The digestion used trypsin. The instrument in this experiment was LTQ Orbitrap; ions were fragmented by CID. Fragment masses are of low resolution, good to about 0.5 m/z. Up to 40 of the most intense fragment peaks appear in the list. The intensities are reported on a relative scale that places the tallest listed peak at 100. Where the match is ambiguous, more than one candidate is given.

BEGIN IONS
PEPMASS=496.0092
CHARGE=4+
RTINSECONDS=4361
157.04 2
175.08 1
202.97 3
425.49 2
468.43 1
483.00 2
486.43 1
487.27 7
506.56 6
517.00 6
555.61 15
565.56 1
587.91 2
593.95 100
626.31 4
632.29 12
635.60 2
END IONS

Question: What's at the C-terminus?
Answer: Residue: arginine (R).

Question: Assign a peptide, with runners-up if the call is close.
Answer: SDDFNELKPNRYTIIR
Confidence: 99%

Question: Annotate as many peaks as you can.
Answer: b2 at 202.97, y10 3+ at 425.49, y12 3+ at 506.56, y8 2+ at 517.00, y13 3+ at 555.61, y14 3+ at 593.95, y15 3+ at 632.29

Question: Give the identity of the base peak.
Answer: That's y14 3+ at m/z 593.95, in other words the last 14 residues (DFNELKPNRYTIIR), charge 3+.

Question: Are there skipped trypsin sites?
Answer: Missed cleavage count: 1; located after R11.

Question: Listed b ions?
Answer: b2.

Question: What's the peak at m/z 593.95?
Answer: The ion observed at m/z 593.95 is y14 3+. It represents the last 14 residues (DFNELKPNRYTIIR), charge 3+.